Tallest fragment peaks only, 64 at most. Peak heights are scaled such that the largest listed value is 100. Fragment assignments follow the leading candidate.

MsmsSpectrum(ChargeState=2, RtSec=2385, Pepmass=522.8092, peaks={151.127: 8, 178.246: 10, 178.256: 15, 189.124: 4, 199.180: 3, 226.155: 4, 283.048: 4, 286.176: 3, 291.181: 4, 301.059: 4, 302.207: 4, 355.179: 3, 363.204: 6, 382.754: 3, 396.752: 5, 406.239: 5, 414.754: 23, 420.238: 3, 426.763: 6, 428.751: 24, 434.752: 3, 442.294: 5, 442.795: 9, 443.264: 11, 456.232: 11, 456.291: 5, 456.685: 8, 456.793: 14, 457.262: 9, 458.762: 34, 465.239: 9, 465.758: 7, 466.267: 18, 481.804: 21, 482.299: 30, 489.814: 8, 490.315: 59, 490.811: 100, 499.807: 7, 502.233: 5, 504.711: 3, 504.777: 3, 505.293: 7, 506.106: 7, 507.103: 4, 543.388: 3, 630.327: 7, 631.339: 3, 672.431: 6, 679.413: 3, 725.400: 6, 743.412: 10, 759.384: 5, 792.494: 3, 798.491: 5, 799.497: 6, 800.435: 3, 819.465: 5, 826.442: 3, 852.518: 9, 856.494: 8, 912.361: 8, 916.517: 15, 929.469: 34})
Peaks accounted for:
* 189.124 = y2
* 302.207 = y3
* 543.388 = y5
* 672.431 = y6
* 819.465 = y7
* 916.517 = y8
* 458.762 = y8(2+)
* 226.155 = b2
* 502.233 = b4
* 630.327 = b5
* 743.412 = b6
* 856.494 = b7
* 428.751 = b7(2+)
* 457.262 = b8(2+)
* 852.518 = y8-CH4SO
* 426.763 = y8-CH4SO(2+)
* 355.179 = b3-H2O
* 679.413 = b6-CH4SO
* 725.400 = b6-H2O
* 363.204 = b6-H2O(2+)
* 792.494 = b7-CH4SO
* 420.238 = b7-NH3(2+)
* 490.811 = precursor-CH4SO(2+)
Ranking:
1) KPM(+15.99)EKLLGL 99%
PTMs: oxidation on M3
Calculated monoisotopic mass: 1043.6049 Da
Matched intensity: 41%
Backbone bonds with an ion: 8 of 8
Protein match: Small ribosomal subunit protein bS16m (MRPS16, Q9Y3D3)
Residues: 85-93
Species: Homo sapiens
Observed mass: 1043.604 Da
Stretches of unproven order: none

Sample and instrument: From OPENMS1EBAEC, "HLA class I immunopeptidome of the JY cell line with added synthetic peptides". Sample species: Homo sapiens. Sample details: strain: JY cell line. Digestion: none; peptides measured without protease treatment. Acquired with CID fragmentation.